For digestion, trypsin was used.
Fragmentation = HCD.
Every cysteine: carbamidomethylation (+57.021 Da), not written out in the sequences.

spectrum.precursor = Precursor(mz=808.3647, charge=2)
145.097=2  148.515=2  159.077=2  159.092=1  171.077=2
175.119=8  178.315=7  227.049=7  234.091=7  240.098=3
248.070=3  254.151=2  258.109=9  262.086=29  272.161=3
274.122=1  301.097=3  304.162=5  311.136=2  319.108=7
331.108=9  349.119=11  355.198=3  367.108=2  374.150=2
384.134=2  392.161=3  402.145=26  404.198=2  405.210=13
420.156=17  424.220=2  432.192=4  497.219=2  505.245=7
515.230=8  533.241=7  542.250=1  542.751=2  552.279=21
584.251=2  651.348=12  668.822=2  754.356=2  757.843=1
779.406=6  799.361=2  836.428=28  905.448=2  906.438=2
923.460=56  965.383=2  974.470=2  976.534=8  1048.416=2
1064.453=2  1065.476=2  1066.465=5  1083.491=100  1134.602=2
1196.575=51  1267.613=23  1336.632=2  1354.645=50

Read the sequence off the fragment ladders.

Charge 2+ and m/z 808.3647 put the neutral mass of the precursor at 1614.715 Da.

y ladder as read from the C-terminus, with water plus a proton (19.018) as the base:
y1 175.119: +156.101 = R
y2 304.162: +129.043 = tentatively E
y3 405.210: +101.048 = T
y4 552.279: +147.069 = F
y5 651.348: +99.069 = V
y6 779.406: +128.058 = Q
y7 836.428: +57.022 = G
y8 923.460: +87.032 = S
y9 1083.491: +160.031 = C(+57.02)
y10 1196.575: +113.084 = L/I
y11 1267.613: +71.038 = A
y12 1354.645: +87.032 = S
How far from the last y ion to MH+? 261.08 = a gap that may be C(+57.02) + T, or M(+15.99) + N (this step gives no order)

Beginning at a proton (1.007), read the b ions from the N-terminus:
b2 262.086: +261.079 = a gap that may be C(+57.02) + T, or M(+15.99) + N (this step gives no order)
b3 349.119: +87.033 = S
b4 420.156: +71.037 = A
b5 533.241: +113.085 = L/I
b? 965.383: +432.142 = a gap (residues unknown)
b? 1064.453: +99.070 = V

So far the sequence reads [gap 261.079]SALCSGQVFT[gap 129.043]R, with masses in place of the unread parts. L stands for leucine or isoleucine, which have the same mass.

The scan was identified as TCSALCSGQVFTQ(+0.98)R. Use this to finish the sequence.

TC(+57.02) weighs 261.078, for the gap of 261.079.
Q(+0.98) weighs 129.043, for the gap of 129.043.
Calculated mass 1614.713 Da; observed 1614.715 Da.

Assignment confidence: 99%
Ions assigned: 159.077 -> internal SA, 175.119 -> y1, 234.091 -> a2, 248.070 -> internal CS, 254.151 -> internal SAL-18, 262.086 -> b2, 272.161 -> internal SAL, 274.122 -> internal LC, 301.097 -> internal CSA-18, 304.162 -> y2, 319.108 -> internal CSA, 331.108 -> b3-18, 349.119 -> b3, 392.161 -> a4, 402.145 -> b4-18, 405.210 -> y3, 420.156 -> b4, 432.192 -> internal CSAL, 505.245 -> a5, 515.230 -> b5-18, 533.241 -> b5, 542.250 -> y9(2+), 542.751 -> y9(2+)+i, 552.279 -> y4, 651.348 -> y5, 668.822 -> y12-18(2+), 757.843 -> y13(2+), 779.406 -> y6, 799.361 -> prec-18(2+), 836.428 -> y7, 905.448 -> y8-18, 906.438 -> y8-17, 923.460 -> y8, 965.383 -> b9, 1064.453 -> b10, 1065.476 -> y9-18, 1066.465 -> y9-17, 1083.491 -> y9, 1196.575 -> y10, 1267.613 -> y11, 1336.632 -> y12-18, 1354.645 -> y12